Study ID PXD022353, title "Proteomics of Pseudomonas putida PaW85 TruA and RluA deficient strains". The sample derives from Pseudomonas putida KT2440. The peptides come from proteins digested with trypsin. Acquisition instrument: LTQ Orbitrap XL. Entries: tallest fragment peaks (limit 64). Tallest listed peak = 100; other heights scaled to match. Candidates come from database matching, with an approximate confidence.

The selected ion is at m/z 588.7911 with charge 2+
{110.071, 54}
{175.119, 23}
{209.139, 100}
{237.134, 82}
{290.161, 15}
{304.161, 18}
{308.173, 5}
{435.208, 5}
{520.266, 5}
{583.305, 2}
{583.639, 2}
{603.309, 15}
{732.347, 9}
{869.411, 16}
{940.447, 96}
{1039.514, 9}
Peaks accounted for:
y1 +R	175.119
y2 +E	304.161
y5 +GLE	603.309
y6 +E	732.347
y7 +H	869.411
y7^2	435.208
y8 +A	940.447
y9 +V	1039.514
y9^2	520.266
b2 +HV	237.134
b3 +A	308.173
b3-H2O	290.161
a2	209.139
Imm-H	110.071
Sequences that fit: {"HVAHEGLEER": "near certain"}
Modified residues: none
Formula: C49H77N17O17
Error: -0.6 ppm
Explained intensity: 99%
Cleavages seen: 7 of 9
Protein match: DNA polymerase III subunit alpha (dnaEA, Q88MG5)
Neutral mass: 1175.568 Da
Order taken from the database: G6-E8